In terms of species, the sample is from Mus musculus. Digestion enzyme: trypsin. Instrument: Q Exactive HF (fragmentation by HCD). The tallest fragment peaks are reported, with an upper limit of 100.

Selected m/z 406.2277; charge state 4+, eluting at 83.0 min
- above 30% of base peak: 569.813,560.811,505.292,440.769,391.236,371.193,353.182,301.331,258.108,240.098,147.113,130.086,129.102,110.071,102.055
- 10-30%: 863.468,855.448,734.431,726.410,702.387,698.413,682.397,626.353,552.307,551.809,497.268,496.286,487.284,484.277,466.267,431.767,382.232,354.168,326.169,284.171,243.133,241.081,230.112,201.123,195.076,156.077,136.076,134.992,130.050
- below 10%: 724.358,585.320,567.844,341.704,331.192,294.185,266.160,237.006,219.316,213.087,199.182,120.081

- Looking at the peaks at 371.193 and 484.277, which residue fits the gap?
  The residue matching the gap of 113.084 is leucine or isoleucine (L/I), residue mass 113.084.

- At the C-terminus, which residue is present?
  K, lysine.

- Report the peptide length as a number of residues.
  The peptide has 13 residues.

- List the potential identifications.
  QEILEEVVRELHK 99%

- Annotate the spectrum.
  [(102.055, "immonium E"), (371.193, "b3"), (258.108, "b2"), (110.071, "immonium H"), (505.292, "y8++"), (147.113, "y1"), (129.102, "y1-H2O"), (353.182, "b3-H2O"), (560.811, "y9-H2O++"), (391.236, "y6++"), (240.098, "b2-H2O"), (440.769, "y7++"), (130.086, "y1-NH3"), (569.813, "y9++"), (496.286, "y8-H2O++"), (484.277, "b4"), (354.168, "b3-NH3"), (466.267, "b4-H2O"), (431.767, "y7-H2O++"), (241.081, "b2-NH3"), (382.232, "y6-H2O++"), (243.133, "int. EI"), (626.353, "y10++"), (682.397, "y5"), (230.112, "a2"), (284.171, "y2"), (724.358, "b6-H2O"), (266.160, "y2-H2O"), (294.185, "y7+++"), (341.704, "y5++")]

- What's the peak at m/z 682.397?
  The peak at m/z 682.397 comes from y5, that is, the last 5 residues (RELHK), charge 1+.

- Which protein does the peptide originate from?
  Ena/VASP-like protein (Evl, P70429), residues 383 to 395.

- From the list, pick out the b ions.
  b2, b3 and b4.

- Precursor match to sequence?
  Since the calculated m/z is 406.2282, the error works out to -1.1 ppm.